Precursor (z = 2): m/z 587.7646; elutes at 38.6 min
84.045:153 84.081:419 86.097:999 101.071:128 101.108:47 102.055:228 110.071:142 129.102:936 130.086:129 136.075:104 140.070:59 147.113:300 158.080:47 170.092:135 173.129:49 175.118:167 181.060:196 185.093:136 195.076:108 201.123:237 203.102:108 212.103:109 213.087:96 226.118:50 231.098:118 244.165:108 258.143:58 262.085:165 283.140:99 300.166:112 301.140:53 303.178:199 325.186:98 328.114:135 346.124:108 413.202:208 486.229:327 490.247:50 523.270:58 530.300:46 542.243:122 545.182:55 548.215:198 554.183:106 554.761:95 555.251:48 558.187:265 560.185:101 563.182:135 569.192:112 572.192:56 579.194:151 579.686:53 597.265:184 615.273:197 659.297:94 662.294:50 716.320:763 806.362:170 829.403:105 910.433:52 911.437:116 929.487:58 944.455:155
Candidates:
#1 ETDITEADH(+15.99)K, very likely, 90%
Error: -0.3 ppm | Neutral mass: 1173.515 Da
Ion assignments: 84.05 [imm(E-18)] | 84.08 [imm(K-17)] | 86.10 [imm(L/I)] | 101.11 [imm(K)] | 102.06 [a1] | 110.07 [imm(H)] | 129.10 [y1-18] | 130.09 [y1-17] | 147.11 [y1] | 203.10 [a2] | 213.09 [b2-18] | 231.10 [b2] | 283.14 [y2-17] | 300.17 [y2] | 328.11 [b3-18] | 346.12 [b3] | 486.23 [y4] | 542.24 [b5-18] | 597.27 [y5-18] | 615.27 [y5] | 716.32 [y6] | 829.40 [y7]

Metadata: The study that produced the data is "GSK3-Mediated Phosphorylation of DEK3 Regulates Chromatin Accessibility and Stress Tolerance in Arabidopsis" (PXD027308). Organism(s): Arabidopsis thaliana. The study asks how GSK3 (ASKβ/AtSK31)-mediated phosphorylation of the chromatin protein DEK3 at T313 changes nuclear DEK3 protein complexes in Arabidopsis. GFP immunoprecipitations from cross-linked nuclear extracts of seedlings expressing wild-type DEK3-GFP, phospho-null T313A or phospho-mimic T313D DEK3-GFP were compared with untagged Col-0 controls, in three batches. The sample: material: seedling nuclei; time: 10 days old; genotype: DEK3 T313A-GFP (phospho-null); treatment: GFP immunoprecipitation; extract: anti-GFP pull-down of cross-linked nuclear extract. Protease: trypsin. MS/MS on Q Exactive, fragmentation by HCD.